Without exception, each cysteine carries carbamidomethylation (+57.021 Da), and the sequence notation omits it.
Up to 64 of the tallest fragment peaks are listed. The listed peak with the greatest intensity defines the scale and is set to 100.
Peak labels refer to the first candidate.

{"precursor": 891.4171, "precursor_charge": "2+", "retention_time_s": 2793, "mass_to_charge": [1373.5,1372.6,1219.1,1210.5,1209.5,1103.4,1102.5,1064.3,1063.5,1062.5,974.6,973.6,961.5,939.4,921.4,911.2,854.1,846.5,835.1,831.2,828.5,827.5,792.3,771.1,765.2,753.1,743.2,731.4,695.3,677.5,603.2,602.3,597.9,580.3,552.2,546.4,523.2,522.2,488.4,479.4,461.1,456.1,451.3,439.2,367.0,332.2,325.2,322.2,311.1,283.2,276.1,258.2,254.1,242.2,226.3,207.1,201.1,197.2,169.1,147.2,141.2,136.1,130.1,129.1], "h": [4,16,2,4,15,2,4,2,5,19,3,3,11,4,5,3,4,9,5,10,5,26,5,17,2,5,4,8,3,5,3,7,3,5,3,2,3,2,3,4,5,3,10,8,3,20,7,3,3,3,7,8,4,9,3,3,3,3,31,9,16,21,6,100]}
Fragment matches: y1 +K 147.2, y2 +E 276.1, y3 +Y 439.2, y4 +Y 602.3, y5 +E 731.4, y6 +D 846.5, y7 +D 961.5, y8 +T 1062.5, y9 +F 1209.5, y10 +Y 1372.6, y12²⁺ +PA 771.1, y13²⁺ +K 835.1, b2 +IK 242.2, y1-H2O 129.1, y2-H2O 258.2, b3-NH3 322.2, imm. Y 136.1, y4+i 603.2, y8+i 1063.5, y9+i 1210.5, y10+i 1373.5
Candidate sequences:
1) IKPAYFTDDEYYEK [99%]
Monoisotopic mass: 1780.8196 Da; Explained intensity: 54%; Bonds covered: 12 of 13; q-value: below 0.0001; Precursor neutral mass: 1780.820 Da; Stretches of unproven order: P3-A4

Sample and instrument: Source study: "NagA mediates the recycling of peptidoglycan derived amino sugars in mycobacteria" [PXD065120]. The analysed material came from Mycolicibacterium smegmatis. Sample details: material: whole cells; medium: Middlebrook 7H9; time: mid-exponential phase (OD600 0.8); genotype: nagA deletion mutant. Protein digestion was performed with trypsin. Run on Orbitrap Fusion. Expect fragment mass errors of up to 0.5 m/z.